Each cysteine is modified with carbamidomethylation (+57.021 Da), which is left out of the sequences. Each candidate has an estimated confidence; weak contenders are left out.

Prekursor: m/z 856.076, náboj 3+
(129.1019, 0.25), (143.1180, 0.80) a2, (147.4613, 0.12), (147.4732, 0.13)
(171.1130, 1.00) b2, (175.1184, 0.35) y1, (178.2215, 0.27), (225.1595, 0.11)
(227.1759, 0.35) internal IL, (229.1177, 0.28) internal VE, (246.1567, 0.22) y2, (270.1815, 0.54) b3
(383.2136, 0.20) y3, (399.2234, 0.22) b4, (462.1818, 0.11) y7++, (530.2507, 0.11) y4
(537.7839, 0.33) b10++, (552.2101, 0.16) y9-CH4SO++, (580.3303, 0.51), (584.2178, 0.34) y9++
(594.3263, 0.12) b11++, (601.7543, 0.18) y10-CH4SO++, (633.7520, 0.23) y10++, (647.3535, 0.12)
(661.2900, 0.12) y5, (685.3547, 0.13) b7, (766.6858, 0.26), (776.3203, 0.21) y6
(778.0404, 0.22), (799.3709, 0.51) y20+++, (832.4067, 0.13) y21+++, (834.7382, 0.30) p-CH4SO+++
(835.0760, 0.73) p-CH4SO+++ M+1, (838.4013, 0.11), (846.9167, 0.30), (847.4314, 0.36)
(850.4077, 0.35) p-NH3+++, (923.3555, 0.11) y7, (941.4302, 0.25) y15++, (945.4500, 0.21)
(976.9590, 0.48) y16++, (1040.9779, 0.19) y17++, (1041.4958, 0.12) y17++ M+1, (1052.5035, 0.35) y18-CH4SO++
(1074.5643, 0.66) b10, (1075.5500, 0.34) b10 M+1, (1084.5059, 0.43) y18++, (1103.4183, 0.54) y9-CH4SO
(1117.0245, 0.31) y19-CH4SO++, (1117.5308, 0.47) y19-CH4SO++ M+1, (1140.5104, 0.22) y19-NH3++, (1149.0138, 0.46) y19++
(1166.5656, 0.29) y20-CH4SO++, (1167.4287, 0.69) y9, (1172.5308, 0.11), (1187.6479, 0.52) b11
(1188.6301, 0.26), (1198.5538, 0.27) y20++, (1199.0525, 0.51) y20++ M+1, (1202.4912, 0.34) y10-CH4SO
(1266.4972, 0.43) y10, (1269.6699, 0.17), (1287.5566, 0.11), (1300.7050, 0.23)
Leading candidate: AVVESQAFKNILVDEM[Oxidation]DMM[Oxidation]HAR, probability 80% or AVVESQAFKNILVDEM[Oxidation]DM[Oxidation]MHAR, probability 15%
Measured neutral mass: 2565.206 Da

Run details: For these measurements the instrument was Orbitrap Fusion ETD and fragmentation was done by HCD. No biological sample was used; the peptides were synthesised.